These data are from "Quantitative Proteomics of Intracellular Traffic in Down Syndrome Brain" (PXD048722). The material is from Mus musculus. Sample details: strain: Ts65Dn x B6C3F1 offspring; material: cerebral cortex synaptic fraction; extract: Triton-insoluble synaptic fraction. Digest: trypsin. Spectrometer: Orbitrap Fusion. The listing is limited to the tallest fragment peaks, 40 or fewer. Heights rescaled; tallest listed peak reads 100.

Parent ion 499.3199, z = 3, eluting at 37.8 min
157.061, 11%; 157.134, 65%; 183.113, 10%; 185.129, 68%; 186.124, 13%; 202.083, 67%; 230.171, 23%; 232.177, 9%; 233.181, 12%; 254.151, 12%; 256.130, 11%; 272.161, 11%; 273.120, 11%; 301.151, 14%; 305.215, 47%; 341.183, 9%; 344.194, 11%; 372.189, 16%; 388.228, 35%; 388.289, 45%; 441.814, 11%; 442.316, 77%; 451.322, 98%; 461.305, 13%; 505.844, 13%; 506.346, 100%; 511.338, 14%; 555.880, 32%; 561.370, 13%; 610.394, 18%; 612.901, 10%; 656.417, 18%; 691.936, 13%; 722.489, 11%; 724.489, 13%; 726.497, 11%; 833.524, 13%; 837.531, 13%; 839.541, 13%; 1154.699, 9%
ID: IASNVQK(tmtpro)K(tmtpro) (confidence 99%)
Mods: a TMTpro tag on K7 and a TMTpro tag on K8; Calculated monoisotopic mass: 1494.9379 Da; Matched intensity: 66%; Backbone bonds with an ion: 7 of 7; Source protein: Myc box-dependent-interacting protein 1 (Bin1, O08539); Location: 14-21; Residues the ladder does not order: none
Fragment annotation:
m/z 157.134: a2
m/z 185.129: b2
m/z 202.083: SN internal
m/z 254.151: b3-H2O
m/z 272.161: b3
m/z 273.120: ASN internal
m/z 301.151: SNV internal
m/z 305.215: intact tag
m/z 372.189: ASNV internal
m/z 442.316: y2 2+
m/z 451.322: y1
m/z 506.346: y3 2+
m/z 555.880: y4 2+
m/z 561.370: QK(tmtpro) internal
m/z 612.901: y5 2+
m/z 656.417: y6 2+
m/z 691.936: y7 2+